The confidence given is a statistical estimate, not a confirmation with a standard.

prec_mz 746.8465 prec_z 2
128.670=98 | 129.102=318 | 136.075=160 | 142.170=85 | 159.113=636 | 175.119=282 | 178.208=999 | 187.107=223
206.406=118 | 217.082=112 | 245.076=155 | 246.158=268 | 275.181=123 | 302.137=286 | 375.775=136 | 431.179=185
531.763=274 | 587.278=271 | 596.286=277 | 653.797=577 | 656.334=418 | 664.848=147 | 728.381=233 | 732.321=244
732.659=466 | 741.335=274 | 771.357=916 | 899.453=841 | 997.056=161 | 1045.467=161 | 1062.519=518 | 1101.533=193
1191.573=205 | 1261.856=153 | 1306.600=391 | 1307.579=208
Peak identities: 175.119: y1 +R; 246.158: y2 +A; 656.334: y5 +C[+57.0215]HL; 771.357: y6 +D; 899.453: y7 +K; 1062.519: y8 +Y; 531.763: y8++; 1191.573: y9 +E; 596.286: y9++; 1306.600: y10 +D; 653.797: y10++; 187.107: b2 +SV; 302.137: b3 +D; 431.179: b4 +E; 587.278: y9-H2O++; 159.113: a2; 217.082: internal DE-CO; 245.076: internal DE; 136.075: imm. Y
Best match: SVDEYKDC[+57.0215]HLAR
Confidence in the match: confident
Mods: carbamidomethylation on C8 | Chemical formula: C62H97N19O22S | Monoisotopic mass: 1491.6776 Da | Precursor mass error: +0.5 ppm | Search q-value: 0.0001 | Measured neutral mass: 1491.678 Da | Order taken from the database: S1-V2, C8-L10

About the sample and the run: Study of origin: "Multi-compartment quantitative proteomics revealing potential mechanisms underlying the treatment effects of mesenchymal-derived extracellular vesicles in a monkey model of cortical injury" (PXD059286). The sample was sourced from Macaca mulatta. Sample conditions: material: depleted plasma; health: cortical injury of primary motor cortex; time: 14 days after injury (before second infusion). Peptides were generated by digestion with trypsin. Spectra were recorded on Orbitrap Fusion Lumos using HCD fragmentation.